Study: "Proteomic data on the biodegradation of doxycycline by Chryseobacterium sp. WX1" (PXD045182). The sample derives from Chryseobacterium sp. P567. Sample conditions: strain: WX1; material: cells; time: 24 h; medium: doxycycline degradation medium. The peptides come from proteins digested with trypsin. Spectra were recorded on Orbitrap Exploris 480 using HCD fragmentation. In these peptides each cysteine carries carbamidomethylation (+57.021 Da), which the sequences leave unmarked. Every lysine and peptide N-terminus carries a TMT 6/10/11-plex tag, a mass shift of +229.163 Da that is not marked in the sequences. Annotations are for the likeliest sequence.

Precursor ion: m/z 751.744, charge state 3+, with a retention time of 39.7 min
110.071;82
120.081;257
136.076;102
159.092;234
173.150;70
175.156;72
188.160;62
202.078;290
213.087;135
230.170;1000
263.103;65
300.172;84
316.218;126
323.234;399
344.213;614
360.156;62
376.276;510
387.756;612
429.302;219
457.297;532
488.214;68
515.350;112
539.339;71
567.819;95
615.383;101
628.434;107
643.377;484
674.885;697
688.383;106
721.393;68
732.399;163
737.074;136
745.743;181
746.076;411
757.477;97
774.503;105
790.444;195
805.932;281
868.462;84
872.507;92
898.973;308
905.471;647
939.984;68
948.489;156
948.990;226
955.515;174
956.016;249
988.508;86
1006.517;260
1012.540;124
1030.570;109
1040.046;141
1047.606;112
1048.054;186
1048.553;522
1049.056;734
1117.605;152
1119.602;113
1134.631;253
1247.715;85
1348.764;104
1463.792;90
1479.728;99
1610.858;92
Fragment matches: 376.276: y1 +K, 323.234: y3++ +LR, 774.503: y4 +E, 387.756: y4++, 1047.606: y7 +GTD, 1134.631: y8 +S, 567.819: y8++, 1247.715: y9 +L, 1348.764: y10 +T, 674.885: y10++, 1463.792: y11 +D, 732.399: y11++, 1610.858: y12 +F, 805.932: y12++, 898.973: y13++ +W, 955.515: y14++ +L, 344.213: b1 +N, 457.297: b2 +L, 643.377: b3 +W, 790.444: b4 +F, 905.471: b5 +D, 1006.517: b6 +T, 1119.602: b7 +L, 1479.728: b11, 515.350: y2-NH3, 628.434: y3-NH3, 757.477: y4-NH3, 872.507: y5-NH3, 1030.570: y7-NH3, 1117.605: y8-NH3, 988.508: b6-H2O, 316.218: a1, 429.302: a2, 615.383: a3, 745.743: parent-H2O+++, 746.076: parent-NH3+++, 263.103: internal FD, 300.172: internal LW, 120.081: Imm-F, 159.092: Imm-W, 230.170: cleaved tag, 956.016: y14++ M+1
Proposed peptides:
1. NLWFDTLSGTDELRK [0.99]
Elemental formula: C96[13C]8H163N23[15N]2O30 | Monoisotopic mass: 2252.2207 Da | Bond coverage: 11 of 14 | Order not shown by the fragments: G9-D11, L13-R14